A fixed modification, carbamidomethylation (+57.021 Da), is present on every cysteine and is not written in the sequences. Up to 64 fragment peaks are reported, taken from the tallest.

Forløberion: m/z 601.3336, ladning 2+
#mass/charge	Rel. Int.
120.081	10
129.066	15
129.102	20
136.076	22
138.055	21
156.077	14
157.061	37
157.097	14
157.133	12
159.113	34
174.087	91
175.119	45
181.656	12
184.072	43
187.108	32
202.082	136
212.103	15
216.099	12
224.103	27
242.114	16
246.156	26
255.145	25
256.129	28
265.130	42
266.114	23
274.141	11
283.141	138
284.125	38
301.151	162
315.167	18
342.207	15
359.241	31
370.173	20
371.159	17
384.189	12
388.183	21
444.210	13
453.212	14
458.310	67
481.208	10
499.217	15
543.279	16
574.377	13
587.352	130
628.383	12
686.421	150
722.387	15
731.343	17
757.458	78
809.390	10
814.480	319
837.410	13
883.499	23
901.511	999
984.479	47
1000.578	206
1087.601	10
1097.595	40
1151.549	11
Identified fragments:
m/z 901.511: y9
m/z 814.480: y8
m/z 1000.578: y10
m/z 301.151: b3
m/z 686.421: y6
m/z 283.141: b3-H2O
m/z 202.082: b2
m/z 587.352: y5
m/z 174.087: a2
m/z 757.458: y7
m/z 458.310: y4
m/z 175.119: y1
m/z 184.072: b2-H2O
m/z 284.125: b3-NH3
m/z 159.113: int SV-CO
m/z 187.108: int SV
m/z 359.241: y3
m/z 256.129: int SVS-H2O
m/z 246.156: y2
m/z 883.499: y9-H2O
m/z 388.183: b4
m/z 370.173: b4-H2O
m/z 315.167: int VSGA
m/z 371.159: b4-NH3
m/z 129.066: int GA
m/z 499.217: b6-NH3
m/z 216.099: int SGA
m/z 274.141: int SVS
Putative peptide: NSVSGAVEVLAR, probability 99%
Chemical formula: C50H88N16O18
Intensity explained: 83%
Protein match: 2,3,4,5-tetrahydropyridine-2,6-dicarboxylate N-succinyltransferase (dapD, P9WP21)
Organism: Mycobacterium tuberculosis
Precursor neutral mass: 1200.653 Da
Residues the ladder does not order: N1-S2

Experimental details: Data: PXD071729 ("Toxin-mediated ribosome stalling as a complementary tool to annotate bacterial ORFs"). Taxonomy: Mycobacterium tuberculosis H37Rv. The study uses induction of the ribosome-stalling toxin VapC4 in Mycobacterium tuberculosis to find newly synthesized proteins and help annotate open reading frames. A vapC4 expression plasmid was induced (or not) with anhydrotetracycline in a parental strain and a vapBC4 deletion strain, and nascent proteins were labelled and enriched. The protein sample was treated with trypsin for digestion. Note that the instrument was Orbitrap Eclipse.